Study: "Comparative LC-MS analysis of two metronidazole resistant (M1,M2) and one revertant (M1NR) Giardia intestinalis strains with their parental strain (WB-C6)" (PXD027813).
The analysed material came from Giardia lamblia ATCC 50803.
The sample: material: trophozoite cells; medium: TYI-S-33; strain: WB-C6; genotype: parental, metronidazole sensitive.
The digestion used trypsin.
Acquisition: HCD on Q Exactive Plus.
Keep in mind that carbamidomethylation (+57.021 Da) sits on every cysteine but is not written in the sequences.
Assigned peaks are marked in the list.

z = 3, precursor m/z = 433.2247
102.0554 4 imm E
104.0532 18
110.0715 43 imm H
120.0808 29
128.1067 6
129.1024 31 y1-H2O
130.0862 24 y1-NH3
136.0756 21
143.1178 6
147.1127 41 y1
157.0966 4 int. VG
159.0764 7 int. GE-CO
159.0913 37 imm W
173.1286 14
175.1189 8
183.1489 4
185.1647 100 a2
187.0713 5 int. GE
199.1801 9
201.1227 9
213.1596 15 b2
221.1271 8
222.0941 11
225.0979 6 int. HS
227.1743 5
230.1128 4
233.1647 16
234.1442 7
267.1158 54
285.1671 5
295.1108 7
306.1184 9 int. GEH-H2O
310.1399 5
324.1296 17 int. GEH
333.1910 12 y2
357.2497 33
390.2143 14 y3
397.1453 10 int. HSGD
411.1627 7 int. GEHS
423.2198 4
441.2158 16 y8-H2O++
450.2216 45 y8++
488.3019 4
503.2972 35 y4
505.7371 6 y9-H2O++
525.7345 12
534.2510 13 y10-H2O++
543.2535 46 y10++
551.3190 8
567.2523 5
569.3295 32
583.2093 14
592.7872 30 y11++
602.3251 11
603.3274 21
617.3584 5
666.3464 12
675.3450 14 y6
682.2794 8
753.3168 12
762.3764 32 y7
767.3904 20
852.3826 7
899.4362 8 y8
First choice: LVGEHSGDIGWK
Reliability: 99%
Alternatives: n/a
Error: +4.6 ppm; Explained intensity: 58%; Cleavages seen: 9 of 11; Protein match: Kinase, NEK (GL50803_0015411, A8BH24); Location: 528-539; Taxon: Giardia intestinalis; Order not fixed by the main ion series: G3-E4, G7-D8